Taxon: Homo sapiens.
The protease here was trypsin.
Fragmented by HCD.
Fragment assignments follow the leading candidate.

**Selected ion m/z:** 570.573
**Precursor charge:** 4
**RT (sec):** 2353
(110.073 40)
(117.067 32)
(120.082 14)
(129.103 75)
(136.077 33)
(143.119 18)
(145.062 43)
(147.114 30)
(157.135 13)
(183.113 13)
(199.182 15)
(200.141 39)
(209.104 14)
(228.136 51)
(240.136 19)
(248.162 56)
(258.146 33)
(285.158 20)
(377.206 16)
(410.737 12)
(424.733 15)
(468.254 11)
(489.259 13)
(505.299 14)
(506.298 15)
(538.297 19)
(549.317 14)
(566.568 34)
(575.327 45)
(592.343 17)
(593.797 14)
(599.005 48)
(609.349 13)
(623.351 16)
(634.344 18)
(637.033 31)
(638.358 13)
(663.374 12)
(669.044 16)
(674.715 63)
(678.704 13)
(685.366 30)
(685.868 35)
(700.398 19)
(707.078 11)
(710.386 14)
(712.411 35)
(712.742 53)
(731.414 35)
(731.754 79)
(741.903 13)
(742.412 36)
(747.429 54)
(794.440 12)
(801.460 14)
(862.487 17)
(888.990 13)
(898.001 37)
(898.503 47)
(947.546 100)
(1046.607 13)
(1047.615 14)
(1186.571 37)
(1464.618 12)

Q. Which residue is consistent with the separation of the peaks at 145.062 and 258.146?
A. Taking the difference yields 113.084, in agreement with leucine or isoleucine (L/I), residue mass 113.084.

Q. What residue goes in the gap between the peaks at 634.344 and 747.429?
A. Here the gap is 113.085, a match for leucine or isoleucine (L/I) with its residue mass of 113.084.

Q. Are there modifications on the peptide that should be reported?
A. None.

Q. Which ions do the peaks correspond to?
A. 147.114 (y1 +K), 248.162 (y2 +T), 377.206 (y3 +E), 505.299 (y4 +K), 634.344 (y5 +E), 747.429 (y6 +I), 947.546 (y8 +SI), 1046.607 (y9 +V), 592.343 (y10^2+ +H), 862.487 (y14^2+), 575.327 (y14^3+), 898.001 (y15^2+ +A), 599.005 (y15^3+), 674.715 (y17^3+ +NI), 712.411 (y18^3+ +L), 731.414 (y19^3+ +G), 145.062 (b2 +SG), 258.146 (b3 +L), 710.386 (b13^2+), 549.317 (b15^3+ +II), 129.103 (y1-H2O), 888.990 (y15-H2O^2+), 240.136 (b3-H2O), 468.254 (b5-NH3), 538.297 (b6-H2O), 117.067 (a2), 200.141 (int LN-CO), 209.104 (int AH), 228.136 (int LN), 285.158 (int GLN), 110.073 (H immonium), 120.082 (F immonium), 712.742 (y18^3+ isotope), 731.754 (y19^3+ isotope), 898.503 (y15^2+ isotope), 1047.615 (y9 isotope)

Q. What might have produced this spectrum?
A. SGLNIAHFKQHVSIIEKETK
Confidence: firm

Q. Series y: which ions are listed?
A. y1, y2, y3, y4, y5, y6, y8, y9, y10, y14, y15, y17, y18 and y19.